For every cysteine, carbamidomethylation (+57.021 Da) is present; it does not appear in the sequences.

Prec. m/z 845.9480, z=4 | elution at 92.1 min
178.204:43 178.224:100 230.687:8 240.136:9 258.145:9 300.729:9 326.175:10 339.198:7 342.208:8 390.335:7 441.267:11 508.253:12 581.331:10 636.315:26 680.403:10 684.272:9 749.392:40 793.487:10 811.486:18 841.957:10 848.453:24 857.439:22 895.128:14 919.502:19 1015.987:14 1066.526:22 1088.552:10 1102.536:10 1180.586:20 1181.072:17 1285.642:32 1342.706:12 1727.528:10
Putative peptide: EKDILVLPLDLTDTGSHEAATK(+114.04)AVLQEFGR - 0.90
Precursor error: +0.2 ppm
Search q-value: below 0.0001
Observed mass: 3379.763 Da
Residues the ladder does not order: E1-K2, D3-V6, P8-L9, D10-L11, D13-T21, E27-R30
Fragment ions: 240.136 [b2-H2O]; 258.145 [b2]; 508.253 [y4]; 581.331 [y9²⁺]; 636.315 [y5]; 680.403 [b6-H2O]; 749.392 [y6]; 793.487 [b7-H2O]; 811.486 [b7]; 848.453 [y7]; 857.439 [y23³⁺]; 895.128 [y24³⁺]; 919.502 [y8]; 1015.987 [y18²⁺]; 1066.526 [y19²⁺]; 1180.586 [y21²⁺]; 1285.642 [y23²⁺]

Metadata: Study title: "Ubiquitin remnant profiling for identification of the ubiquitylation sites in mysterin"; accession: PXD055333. The sample analysed here came from Homo sapiens. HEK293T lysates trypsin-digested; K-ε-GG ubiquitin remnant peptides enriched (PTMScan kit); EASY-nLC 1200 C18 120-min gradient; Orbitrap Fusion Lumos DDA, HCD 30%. Experimental condition: strain: HEK293T; material: cells; genotype: mysterin RING finger and ATPase mutant (H4014N/K2426A/K2775A) overexpression; extract: K-ε-GG ubiquitin remnant peptide enrichment. Peptides were generated by digestion with trypsin. The fragmentation method was HCD, and the measurements were made on Orbitrap Fusion Lumos.